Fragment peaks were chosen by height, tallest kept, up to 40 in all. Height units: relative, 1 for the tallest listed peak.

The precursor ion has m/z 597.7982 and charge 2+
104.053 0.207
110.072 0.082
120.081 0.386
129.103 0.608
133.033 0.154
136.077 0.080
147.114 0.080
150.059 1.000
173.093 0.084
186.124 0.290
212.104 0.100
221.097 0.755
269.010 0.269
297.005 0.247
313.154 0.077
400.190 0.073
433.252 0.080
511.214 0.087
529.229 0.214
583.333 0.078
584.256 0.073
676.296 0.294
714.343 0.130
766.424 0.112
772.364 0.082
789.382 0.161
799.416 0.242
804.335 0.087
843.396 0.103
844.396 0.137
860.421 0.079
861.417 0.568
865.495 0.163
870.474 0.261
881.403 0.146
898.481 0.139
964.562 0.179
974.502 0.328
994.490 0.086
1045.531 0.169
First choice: GKPTNSEFIAM
Probability correct: 99%
Close rivals: none found
Mods: none | Precursor mass error: +5.7 ppm | Explained intensity: 55% | Bonds covered: 5 of 10 | Peptide ends: one end was not made by the enzyme
Matched peaks:
M immonium 104.053
F immonium 120.081
y1 150.059
b2 186.124
y2 221.097
internal PTN 313.154
internal PTNSE 529.229
internal PTNSEF 676.296
b7 714.343
b8-H2O 843.396
b8-NH3 844.396
b8 861.417
b9 974.502
b10 1045.531

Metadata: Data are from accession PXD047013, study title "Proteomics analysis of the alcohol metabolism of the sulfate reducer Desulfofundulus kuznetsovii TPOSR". The specimen is from Desulfofundulus sp. TPOSR. Sample details: strain: TPOSR (DSM 110707); genome: GCF_011393055.1; material: cells; treatment: methanol (20 mM) as electron donor; time: mid-exponential phase. Digestion of the proteins employed trypsin. Mass spectrometer Orbitrap Exploris 480, fragmentation HCD.